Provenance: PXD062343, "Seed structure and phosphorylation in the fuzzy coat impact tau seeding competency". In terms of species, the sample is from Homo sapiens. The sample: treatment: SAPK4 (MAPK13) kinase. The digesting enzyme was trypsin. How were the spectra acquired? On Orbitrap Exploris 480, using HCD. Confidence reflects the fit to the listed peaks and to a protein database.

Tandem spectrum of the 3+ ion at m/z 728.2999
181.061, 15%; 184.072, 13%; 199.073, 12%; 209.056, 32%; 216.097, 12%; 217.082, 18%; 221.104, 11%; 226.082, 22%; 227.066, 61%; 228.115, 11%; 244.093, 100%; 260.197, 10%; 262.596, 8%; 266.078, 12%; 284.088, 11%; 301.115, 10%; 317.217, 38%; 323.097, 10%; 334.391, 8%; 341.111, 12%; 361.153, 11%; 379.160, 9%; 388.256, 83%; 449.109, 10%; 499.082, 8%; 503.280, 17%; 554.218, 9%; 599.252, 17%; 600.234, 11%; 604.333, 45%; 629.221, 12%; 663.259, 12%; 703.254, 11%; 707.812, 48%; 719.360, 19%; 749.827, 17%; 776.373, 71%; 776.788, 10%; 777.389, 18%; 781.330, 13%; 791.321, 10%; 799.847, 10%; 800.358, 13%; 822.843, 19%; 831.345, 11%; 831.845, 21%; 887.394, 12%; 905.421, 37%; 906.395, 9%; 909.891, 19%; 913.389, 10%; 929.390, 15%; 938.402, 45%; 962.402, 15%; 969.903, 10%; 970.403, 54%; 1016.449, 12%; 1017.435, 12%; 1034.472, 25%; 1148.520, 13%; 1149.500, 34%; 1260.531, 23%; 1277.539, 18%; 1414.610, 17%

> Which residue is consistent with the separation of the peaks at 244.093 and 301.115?
Between the peaks lies a gap of 57.022, matching glycine (G), for which the residue mass is 57.021.

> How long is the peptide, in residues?
20 amino acid residues.

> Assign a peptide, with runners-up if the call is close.
DQGGYTM(+15.99)HQDQ(+0.98)EGDTDAGLK
Confidence: 90%
Other possibilities: DQGGYTM(+15.99)HQ(+0.98)DQEGDTDAGLK, 5%
Localization is not certain.

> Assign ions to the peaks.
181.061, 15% ?; 184.072, 13% ?; 199.073, 12% int DT-H2O; 209.056, 32% ?; 216.097, 12% a2; 217.082, 18% int DT; 221.104, 11% ?; 226.082, 22% b2-H2O; 227.066, 61% b2-NH3; 228.115, 11% ?; 244.093, 100% b2; 260.197, 10% y2; 262.596, 8% ?; 266.078, 12% ?; 284.088, 11% b3-NH3; 301.115, 10% b3; 317.217, 38% y3; 323.097, 10% ?; 334.391, 8% ?; 341.111, 12% b4-NH3; 361.153, 11% ?; 379.160, 9% int GGYT; 388.256, 83% y4; 449.109, 10% ?; 499.082, 8% ?; 503.280, 17% y5; 554.218, 9% ?; 599.252, 17% ?; 600.234, 11% ?; 604.333, 45% y6; 629.221, 12% ?; 663.259, 12% ?; 703.254, 11% ?; 707.812, 48% y13++; 719.360, 19% y7; 749.827, 17% ?; 776.373, 71% y8; 776.788, 10% ?; 777.389, 18% ?; 781.330, 13% y14++; 791.321, 10% ?; 799.847, 10% y15-CH4SO++; 800.358, 13% ?; 822.843, 19% y15-H2O++; 831.345, 11% ?; 831.845, 21% y15++; 887.394, 12% y9-H2O; 905.421, 37% y9; 906.395, 9% ?; 909.891, 19% ?; 913.389, 10% y16++; 929.390, 15% ?; 938.402, 45% y18-CH4SO++; 962.402, 15% ?; 969.903, 10% ?; 970.403, 54% y18++; 1016.449, 12% y10-H2O; 1017.435, 12% y10-NH3; 1034.472, 25% y10; 1148.520, 13% ?; 1149.500, 34% y11; 1260.531, 23% y12-NH3; 1277.539, 18% y12; 1414.610, 17% y13

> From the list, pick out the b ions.
b2 and b3.

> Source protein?
Microtubule-associated protein tau (MAPT, P10636), residues 25 to 44.